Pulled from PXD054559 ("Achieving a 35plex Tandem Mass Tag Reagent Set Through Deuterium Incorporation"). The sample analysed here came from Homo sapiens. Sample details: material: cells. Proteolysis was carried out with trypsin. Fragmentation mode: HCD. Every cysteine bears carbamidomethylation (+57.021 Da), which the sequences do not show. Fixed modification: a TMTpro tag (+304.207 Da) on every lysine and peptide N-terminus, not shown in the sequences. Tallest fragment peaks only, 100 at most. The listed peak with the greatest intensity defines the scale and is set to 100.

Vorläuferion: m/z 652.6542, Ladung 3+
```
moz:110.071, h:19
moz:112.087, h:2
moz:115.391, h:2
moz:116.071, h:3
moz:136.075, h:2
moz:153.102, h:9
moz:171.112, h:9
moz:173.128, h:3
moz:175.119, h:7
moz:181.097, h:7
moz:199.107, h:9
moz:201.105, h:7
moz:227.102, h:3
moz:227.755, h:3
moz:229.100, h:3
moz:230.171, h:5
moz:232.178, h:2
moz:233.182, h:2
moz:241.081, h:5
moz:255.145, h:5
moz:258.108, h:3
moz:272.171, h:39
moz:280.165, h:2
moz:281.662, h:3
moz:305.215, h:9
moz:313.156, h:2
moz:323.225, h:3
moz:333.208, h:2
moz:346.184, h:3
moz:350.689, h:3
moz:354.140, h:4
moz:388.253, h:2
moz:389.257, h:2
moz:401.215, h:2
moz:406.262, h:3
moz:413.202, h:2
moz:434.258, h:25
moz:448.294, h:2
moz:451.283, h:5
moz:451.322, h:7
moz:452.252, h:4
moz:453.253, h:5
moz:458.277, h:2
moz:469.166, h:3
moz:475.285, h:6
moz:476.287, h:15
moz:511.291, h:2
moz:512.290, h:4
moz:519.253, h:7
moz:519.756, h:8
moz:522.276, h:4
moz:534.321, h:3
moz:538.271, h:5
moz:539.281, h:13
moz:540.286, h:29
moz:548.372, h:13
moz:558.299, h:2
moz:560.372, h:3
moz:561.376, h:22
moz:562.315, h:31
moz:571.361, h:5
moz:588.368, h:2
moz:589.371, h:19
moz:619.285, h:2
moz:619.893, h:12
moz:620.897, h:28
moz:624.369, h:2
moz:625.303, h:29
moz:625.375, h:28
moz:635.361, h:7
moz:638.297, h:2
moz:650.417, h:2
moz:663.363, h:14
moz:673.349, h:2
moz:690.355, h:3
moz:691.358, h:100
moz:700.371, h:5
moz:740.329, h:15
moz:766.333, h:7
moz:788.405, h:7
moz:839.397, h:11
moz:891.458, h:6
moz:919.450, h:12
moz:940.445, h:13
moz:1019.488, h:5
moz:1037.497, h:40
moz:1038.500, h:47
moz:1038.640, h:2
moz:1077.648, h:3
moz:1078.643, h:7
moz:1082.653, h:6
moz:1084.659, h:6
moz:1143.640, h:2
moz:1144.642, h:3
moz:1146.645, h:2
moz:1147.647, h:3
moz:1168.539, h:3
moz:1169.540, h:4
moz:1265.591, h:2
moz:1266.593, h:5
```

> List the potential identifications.
#1 EQEPMPTVDSHEPR (99%)

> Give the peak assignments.
110.071 = imm H, 112.087 = imm R-NH3, 171.112 = PT-CO internal, 175.119 = y1, 181.097 = PT-H2O internal, 199.107 = PT internal, 201.105 = PM-CO internal, 227.102 = EP internal, 229.100 = PM internal, 255.145 = y2-NH3, 258.108 = QE internal, 272.171 = y2, 305.215 = tag ion, 313.156 = y5^2, 354.140 = SHE internal, 401.215 = y3, 406.262 = a1, 413.202 = PTVD internal, 434.258 = b1, 469.166 = DSHE internal, 519.253 = y9^2, 519.756 = y9^2 M+1, 534.321 = a2, 538.271 = y4, 562.315 = b2, 625.303 = y5, 663.363 = a3, 673.349 = b3-H2O, 691.358 = b3, 740.329 = y6, 788.405 = b4, 839.397 = y7, 891.458 = a5, 919.450 = b5, 940.445 = y8, 1019.488 = y9-H2O, 1037.497 = y9, 1038.500 = y9 M+1, 1168.539 = y10, 1265.591 = y11

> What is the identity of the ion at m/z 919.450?
Assignment for m/z 919.450: b5, i.e. the first 5 residues (EQEPM), charge 1+.

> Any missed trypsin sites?
Zero.

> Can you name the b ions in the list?
b1, b2, b3, b4 and b5.